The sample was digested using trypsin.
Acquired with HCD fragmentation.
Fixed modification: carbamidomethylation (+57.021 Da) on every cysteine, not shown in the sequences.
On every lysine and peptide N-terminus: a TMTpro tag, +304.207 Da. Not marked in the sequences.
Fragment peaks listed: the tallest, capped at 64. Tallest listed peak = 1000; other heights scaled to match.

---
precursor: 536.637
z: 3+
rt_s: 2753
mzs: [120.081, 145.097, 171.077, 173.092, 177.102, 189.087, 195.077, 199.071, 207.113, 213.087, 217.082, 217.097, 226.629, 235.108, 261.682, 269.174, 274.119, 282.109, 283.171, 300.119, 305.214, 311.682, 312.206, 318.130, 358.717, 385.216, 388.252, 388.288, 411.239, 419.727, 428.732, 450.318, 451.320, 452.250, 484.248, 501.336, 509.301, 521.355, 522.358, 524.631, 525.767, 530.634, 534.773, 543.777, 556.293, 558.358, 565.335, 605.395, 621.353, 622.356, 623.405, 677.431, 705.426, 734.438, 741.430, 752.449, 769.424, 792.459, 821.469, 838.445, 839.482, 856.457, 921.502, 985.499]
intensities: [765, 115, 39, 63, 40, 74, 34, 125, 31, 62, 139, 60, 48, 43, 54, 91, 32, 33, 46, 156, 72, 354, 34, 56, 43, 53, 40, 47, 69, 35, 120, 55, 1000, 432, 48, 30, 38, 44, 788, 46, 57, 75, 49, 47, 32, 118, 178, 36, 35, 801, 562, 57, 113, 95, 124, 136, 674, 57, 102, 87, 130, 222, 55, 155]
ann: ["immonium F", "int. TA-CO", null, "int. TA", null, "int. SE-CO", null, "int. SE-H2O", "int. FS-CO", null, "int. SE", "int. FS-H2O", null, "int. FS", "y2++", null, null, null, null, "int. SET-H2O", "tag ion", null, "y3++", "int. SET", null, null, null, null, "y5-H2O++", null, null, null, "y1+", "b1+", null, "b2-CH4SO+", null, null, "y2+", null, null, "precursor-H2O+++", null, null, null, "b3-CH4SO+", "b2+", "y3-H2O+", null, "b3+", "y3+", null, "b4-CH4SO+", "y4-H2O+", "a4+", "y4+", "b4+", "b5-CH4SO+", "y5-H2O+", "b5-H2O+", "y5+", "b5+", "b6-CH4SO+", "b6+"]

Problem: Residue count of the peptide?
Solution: Number of residues: 9.

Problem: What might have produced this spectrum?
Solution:
1) M[+15.9949]IGFSETAK (0.99)

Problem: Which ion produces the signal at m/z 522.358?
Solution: The ion observed at m/z 522.358 is y2+. It represents the last 2 residues (AK), charge 1+.